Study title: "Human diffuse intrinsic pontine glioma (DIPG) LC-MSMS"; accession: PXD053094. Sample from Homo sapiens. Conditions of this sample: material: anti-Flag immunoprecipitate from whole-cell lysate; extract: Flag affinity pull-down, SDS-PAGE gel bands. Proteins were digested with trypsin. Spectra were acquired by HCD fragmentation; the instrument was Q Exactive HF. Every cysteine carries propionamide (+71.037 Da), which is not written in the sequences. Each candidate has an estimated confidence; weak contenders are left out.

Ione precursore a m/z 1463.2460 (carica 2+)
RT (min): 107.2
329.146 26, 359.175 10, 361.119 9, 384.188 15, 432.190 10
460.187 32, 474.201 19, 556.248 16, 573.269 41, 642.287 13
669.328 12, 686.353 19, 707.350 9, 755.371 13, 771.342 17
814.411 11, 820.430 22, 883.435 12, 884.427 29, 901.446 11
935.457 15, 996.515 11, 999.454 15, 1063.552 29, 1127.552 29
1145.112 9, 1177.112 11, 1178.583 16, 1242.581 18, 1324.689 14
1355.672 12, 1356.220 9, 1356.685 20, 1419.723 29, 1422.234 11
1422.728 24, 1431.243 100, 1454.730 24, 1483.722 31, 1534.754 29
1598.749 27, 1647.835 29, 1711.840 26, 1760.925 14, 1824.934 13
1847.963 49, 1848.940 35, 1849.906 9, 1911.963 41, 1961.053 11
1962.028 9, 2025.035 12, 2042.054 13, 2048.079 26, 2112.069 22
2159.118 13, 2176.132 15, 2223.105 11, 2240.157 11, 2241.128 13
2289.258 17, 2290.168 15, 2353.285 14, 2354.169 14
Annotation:
y4 556.25
y6 771.34
y7 884.43
y8 999.45
y9 1127.55
y10 1242.58
y11 1355.67
y12 1483.72
y13 1598.75
y14 1711.84
y15 1824.93
y16 1911.96
y17 2025.04
y18 2112.07
y19 2240.16
y20++ 1177.11
b3 329.15
b4 460.19
b5 573.27
b6 686.35
b7 814.41
b8 901.45
b18 2042.05
y6-CH4SO 707.35
y7-CH4SO 820.43
y8-CH4SO 935.46
y9-CH4SO 1063.55
y10-CH4SO 1178.58
y12-CH4SO 1419.72
y13-CH4SO 1534.75
y14-CH4SO 1647.84
y15-CH4SO 1760.93
y16-CH4SO 1847.96
y18-CH4SO 2048.08
y19-CH4SO 2176.13
y19-NH3 2223.11
y20-CH4SO++ 1145.11
b6-NH3 669.33
b8-H2O 883.44
b9-H2O 996.52
a4 432.19
parent-CH4SO++ 1431.24
parent-NH3++ 1454.73
int NMI 359.18
int DNM 361.12
int DNMI 474.20
Candidate peptides:
- VDNMIIQSISLLDQLDKDINTFSM(ox)R (confident, 99%)
Mass error: +5.2 ppm; Intensity explained: 79%; Backbone bonds with an ion: 18 of 24; Protein match: Nucleolar protein 56 (NOP56, O00567); Protein's organism: Homo sapiens; Measured neutral mass: 2924.477 Da